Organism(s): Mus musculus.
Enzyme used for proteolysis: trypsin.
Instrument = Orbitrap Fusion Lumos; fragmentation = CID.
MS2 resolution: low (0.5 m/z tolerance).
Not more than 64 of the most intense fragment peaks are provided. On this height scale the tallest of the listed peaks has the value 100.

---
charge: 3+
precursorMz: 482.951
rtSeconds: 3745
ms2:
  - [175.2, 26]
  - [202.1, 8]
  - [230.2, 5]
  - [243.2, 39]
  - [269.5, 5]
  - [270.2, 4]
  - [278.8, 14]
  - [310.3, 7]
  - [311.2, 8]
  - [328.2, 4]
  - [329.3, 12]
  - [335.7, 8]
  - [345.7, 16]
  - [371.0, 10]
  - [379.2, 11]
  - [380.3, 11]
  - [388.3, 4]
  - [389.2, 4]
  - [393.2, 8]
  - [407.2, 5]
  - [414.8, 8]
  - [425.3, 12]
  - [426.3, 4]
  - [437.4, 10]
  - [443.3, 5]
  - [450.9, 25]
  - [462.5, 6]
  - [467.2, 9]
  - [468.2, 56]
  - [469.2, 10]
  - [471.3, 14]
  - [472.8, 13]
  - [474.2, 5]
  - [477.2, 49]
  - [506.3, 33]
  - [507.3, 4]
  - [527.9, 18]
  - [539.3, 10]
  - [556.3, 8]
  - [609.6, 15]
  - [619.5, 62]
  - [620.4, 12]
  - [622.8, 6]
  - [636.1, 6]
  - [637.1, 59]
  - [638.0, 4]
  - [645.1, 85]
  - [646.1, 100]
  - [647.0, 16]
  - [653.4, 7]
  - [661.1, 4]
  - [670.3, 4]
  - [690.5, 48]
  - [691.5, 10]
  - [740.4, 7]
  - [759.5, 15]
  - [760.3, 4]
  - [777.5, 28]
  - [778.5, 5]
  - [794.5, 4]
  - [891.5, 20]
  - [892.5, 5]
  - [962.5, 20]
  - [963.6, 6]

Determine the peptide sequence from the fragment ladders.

The 3+ precursor ion, m/z 482.951, has neutral mass 1445.831 Da.

The y ions, taken from the C-terminus, build up from water plus a proton (19.018):
y1 175.2: +156.2 = R
y3 388.3: +213.1 = a gap (could be G + R, or N + V, in either order)
y5 556.3: +168.0 = a gap (could be A + P, in either order)
y6 670.3: +114.0 = N
From the last y ion to the intact peptide (MH+): 776.5 = a stretch of undetermined residues

b series from the N-terminal end, starting value H+ (1.007):
b1 393.2: +392.2 = Y with the terminal +229.16
b2 506.3: +113.1 = L/I
b3 619.5: +113.2 = L/I
b4 690.5: +71.0 = A
b5 777.5: +87.0 = S
b6 891.5: +114.0 = N
b7 962.5: +71.0 = A

Across the two ladders, b 962.5 to the complement of y 388.3: 97.0 = P

Together the steps give [TMT6plex]-YLLASNAP{213.1}R, with each open stretch written as its mass. I and L are not distinguished.

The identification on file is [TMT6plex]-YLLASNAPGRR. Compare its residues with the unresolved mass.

GR accounts for the 213.1 gap (calc. 213.123).
The whole peptide comes to 1445.831 Da, against 1445.831 measured.

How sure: confident, 99%
Peak assignments: 175.2 -> y1, 388.3 -> y3, 243.2 -> y4^2, 556.3 -> y5, 278.8 -> y5^2, 670.3 -> y6, 335.7 -> y6^2, 379.2 -> y7^2, 414.8 -> y8^2, 471.3 -> y9^2, 527.9 -> y10^2, 393.2 -> b1, 506.3 -> b2, 619.5 -> b3, 690.5 -> b4, 345.7 -> b4^2, 777.5 -> b5, 389.2 -> b5^2, 891.5 -> b6, 962.5 -> b7, 637.1 -> b10^2, 467.2 -> y4-18, 539.3 -> y5-17, 653.4 -> y6-17, 740.4 -> y7-17, 759.5 -> b5-18, 437.4 -> b6-18^2, 472.8 -> b7-18^2, 477.2 -> precursor-18^3, 507.3 -> b2 iso1, 620.4 -> b3 iso1, 691.5 -> b4 iso1, 760.3 -> b5-18 iso1, 778.5 -> b5 iso1, 892.5 -> b6 iso1, 963.6 -> b7 iso1